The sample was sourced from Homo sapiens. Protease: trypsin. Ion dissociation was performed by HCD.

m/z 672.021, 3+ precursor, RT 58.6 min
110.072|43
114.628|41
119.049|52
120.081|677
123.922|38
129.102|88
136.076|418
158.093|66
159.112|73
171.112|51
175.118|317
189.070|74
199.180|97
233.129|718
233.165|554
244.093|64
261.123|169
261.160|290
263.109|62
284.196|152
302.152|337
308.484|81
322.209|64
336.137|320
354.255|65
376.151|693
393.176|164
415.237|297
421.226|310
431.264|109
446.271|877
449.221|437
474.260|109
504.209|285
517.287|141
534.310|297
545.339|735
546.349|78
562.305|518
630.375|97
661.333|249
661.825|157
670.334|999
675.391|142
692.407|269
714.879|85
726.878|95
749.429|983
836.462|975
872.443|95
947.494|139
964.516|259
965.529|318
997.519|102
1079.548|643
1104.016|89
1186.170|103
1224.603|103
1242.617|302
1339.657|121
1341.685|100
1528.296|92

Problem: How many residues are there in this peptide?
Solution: 18 residues in total.

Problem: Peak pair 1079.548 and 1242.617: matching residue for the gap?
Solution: The difference is 163.069, which corresponds to tyrosine (Y), residue mass 163.063.

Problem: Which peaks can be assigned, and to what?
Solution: 175.118 -> y1+ +R | 446.271 -> y4+ +SAI | 545.339 -> y5+ +V | 692.407 -> y6+ +F | 749.429 -> y7+ +G | 836.462 -> y8+ +S | 964.516 -> y9+ +Q | 1079.548 -> y10+ +D | 1242.617 -> y11+ +Y | 1339.657 -> y12+ +P | 670.334 -> y12++ | 726.878 -> y13++ +I | 261.160 -> b2+ +IF | 449.221 -> b4+ +MG | 562.305 -> b5+ +L | 675.391 -> b6+ +I | 158.093 -> y1-NH3+ | 947.494 -> y9-NH3+ | 1224.603 -> y11-H2O+ | 661.333 -> y12-H2O++ | 661.825 -> y12-NH3++ | 233.165 -> a2+ | 421.226 -> a4+ | 534.310 -> a5+ | 171.112 -> int(GL) | 189.070 -> int(MG) | 233.129 -> int(PY-CO) | 244.093 -> int(DQ) | 261.123 -> int(PY) | 284.196 -> int(GLI) | 302.152 -> int(MGL) | 336.137 -> int(FMG) | 376.151 -> int(PYD) | 415.237 -> int(MGLI) | 504.209 -> int(PYDQ) | 120.081 -> F immonium | 136.076 -> Y immonium

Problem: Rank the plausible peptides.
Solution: IFMGLIPYDQSGFVSAIR
Certainty: high, 99%
Lower-ranked matches: none found

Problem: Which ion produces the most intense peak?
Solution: m/z 670.334 is assigned as y12++, that is, the last 12 residues (PYDQSGFVSAIR), charge 2+.

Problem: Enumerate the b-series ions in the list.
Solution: b2, b4, b5 and b6.

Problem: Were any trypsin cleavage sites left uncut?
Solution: Missed sites: 0.